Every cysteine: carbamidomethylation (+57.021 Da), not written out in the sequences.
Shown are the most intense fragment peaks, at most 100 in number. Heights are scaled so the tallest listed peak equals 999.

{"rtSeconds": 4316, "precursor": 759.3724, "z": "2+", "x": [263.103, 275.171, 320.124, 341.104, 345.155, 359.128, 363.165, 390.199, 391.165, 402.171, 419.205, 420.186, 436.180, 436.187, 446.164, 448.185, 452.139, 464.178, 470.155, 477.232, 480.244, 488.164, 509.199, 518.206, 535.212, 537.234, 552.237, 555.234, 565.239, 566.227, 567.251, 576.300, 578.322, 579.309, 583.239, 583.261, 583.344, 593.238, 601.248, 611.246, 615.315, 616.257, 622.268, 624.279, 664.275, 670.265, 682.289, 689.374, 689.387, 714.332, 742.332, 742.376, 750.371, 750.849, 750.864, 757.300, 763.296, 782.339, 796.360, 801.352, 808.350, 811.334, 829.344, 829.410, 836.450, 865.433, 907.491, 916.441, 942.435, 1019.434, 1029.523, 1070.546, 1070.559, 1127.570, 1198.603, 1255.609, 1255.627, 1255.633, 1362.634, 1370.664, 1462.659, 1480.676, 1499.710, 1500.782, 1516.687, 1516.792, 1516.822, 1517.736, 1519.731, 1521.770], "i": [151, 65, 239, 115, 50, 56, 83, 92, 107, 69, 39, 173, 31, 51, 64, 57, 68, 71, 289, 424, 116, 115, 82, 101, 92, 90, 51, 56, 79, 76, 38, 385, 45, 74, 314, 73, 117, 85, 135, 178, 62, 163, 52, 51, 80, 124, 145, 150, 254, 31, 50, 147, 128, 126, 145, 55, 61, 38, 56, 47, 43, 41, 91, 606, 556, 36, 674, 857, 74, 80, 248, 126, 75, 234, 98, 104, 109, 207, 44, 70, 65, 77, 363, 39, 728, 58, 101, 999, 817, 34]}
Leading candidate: FDGAGYAFLVSDAGK
Estimated probability: 99%
Also possible: nothing close
Mods: none
Calculated monoisotopic mass: 1516.7198 Da
Matched intensity: 42%
Bond coverage: 12 of 14
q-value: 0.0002
Residues the ladder does not order: A13-K15
Fragment assignments: 1517.736 = prec, 907.491 = y(9), 836.450 = y(8), 477.232 = y(5), 576.300 = y(6), 689.387 = y(7), 320.124 = b(3), 1127.570 = y(11), 1255.633 = y(13), 611.246 = b(6), 420.186 = a(5), 263.103 = b(2), 682.289 = b(7), 750.371 = prec-H2O++, 1070.546 = y(10), 750.849 = prec-NH3++, 391.165 = b(4), 1198.603 = y(12), 390.199 = y(4), 829.344 = b(8), 593.238 = b(6)-H2O, 363.165 = a(4), 664.275 = b(7)-H2O, 942.435 = b(9), 1370.664 = y(14), 275.171 = y(3), 448.185 = b(5), 801.352 = a(8), 811.334 = b(8)-H2O
Further peaks fit a co-eluting peptide: EGGDELSSYVDAFK (2+, m/z 758.85): 480.244 = y(4), 488.164 = b(5), 601.248 = b(6), 742.376 = y(6), 829.410 = y(7), 916.441 = y(8), 1029.523 = y(9)

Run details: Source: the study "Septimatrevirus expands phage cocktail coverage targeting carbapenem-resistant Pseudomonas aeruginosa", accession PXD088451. The protease here was trypsin. Instrument for these spectra: timsTOF HT.